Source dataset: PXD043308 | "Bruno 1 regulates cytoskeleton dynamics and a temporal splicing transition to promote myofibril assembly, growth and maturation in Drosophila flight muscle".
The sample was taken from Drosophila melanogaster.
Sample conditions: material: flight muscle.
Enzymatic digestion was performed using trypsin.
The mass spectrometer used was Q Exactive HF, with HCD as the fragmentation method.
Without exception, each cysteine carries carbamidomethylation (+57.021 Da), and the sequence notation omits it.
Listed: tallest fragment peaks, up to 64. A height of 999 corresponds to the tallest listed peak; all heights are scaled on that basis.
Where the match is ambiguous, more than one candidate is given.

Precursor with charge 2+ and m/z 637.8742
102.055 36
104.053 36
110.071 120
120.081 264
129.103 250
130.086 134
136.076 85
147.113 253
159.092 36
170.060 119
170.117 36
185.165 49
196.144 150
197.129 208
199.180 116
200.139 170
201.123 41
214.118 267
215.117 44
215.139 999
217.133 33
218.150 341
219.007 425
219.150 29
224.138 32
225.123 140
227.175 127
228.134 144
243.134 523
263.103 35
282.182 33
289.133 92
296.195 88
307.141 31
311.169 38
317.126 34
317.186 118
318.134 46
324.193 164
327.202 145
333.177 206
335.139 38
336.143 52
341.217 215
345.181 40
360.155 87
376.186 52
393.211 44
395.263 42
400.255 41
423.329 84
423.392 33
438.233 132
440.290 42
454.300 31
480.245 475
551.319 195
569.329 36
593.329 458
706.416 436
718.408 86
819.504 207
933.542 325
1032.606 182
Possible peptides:
1) ELVNLLIFDAK | 99%
Modifications: none
Elemental formula: C60H99N13O17
Theoretical neutral mass: 1273.7282 Da
Precursor error: +4.4 ppm
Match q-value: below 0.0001
Protein: Ca[2+] channel Muscle-specific alpha2/delta subunit, isoform A (Ca-Ma2d, Q8IP22)
Residues: 775-785
Species: Drosophila melanogaster
Neutral mass: 1273.734 Da
Explained peaks:
147.113	y1
218.150	y2
333.177	y3
480.245	y4
593.329	y5
706.416	y6
819.504	y7
933.542	y8
1032.606	y9
243.134	b2
569.329	b5
129.103	y1-H2O
130.086	y1-NH3
200.139	y2-H2O
201.123	y2-NH3
225.123	b2-H2O
324.193	b3-H2O
438.233	b4-H2O
551.319	b5-H2O
102.055	a1
215.139	a2
199.180	int. LL-CO
214.118	int. VN
227.175	int. LL
228.134	int. NL
263.103	int. FD
327.202	int. LVN
341.217	int. NLL
376.186	int. IFD
440.290	int. LVNL
454.300	int. NLLI
120.081	imm. F